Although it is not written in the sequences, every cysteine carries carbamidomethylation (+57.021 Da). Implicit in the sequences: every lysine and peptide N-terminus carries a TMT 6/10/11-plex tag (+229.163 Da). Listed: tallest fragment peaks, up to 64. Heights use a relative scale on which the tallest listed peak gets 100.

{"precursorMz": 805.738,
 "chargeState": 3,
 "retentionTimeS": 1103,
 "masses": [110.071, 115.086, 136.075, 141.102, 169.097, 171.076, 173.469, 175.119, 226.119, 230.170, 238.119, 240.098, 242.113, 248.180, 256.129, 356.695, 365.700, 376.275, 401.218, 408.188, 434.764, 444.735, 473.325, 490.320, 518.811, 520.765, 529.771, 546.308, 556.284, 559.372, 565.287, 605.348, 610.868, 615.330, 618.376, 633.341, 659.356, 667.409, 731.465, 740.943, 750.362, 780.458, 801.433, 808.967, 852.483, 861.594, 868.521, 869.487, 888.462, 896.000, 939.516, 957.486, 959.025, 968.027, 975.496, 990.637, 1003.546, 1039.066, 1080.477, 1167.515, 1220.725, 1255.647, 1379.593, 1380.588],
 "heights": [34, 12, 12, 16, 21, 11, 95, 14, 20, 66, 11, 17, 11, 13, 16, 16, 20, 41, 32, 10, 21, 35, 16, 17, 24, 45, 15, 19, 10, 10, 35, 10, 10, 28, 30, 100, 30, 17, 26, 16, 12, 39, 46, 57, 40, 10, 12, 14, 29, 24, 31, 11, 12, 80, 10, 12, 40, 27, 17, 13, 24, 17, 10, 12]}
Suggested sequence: NYGGESQDSPDPAHLQNK
Reliability: 99%
Modifications: only the fixed ones | Explained intensity: 24% | Bonds covered: 9 of 17 | Source protein: Exportin-T (CTHT_0070330, G0SHK4) | Protein positions: 92-109 | Protein's organism: Chaetomium thermophilum | Observed mass: 2414.192 Da
Ion assignments:
110.071	immonium H
136.075	immonium Y
230.170	tag ion
376.275	y1
434.764	y5(2+)
490.320	y2
518.811	y7(2+)
618.376	y3
659.356	y10-H2O(2+)
731.465	y4
750.362	b5
868.521	y5
1080.477	b8
1167.515	b9
1379.593	b11
1380.588	b11 13C

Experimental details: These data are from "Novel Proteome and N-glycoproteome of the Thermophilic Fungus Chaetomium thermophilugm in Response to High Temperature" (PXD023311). Sample: Thermochaetoides thermophila. Conditions of this sample: strain: CGMCC 3.17990; material: mycelium; medium: CCM medium; time: 3 days growth; temperature: 30, 50 and 55 °C mixed in one TMT set; fraction: 2. The proteins were cleaved with trypsin. Fragmentation by HCD; spectra measured on Q Exactive Plus.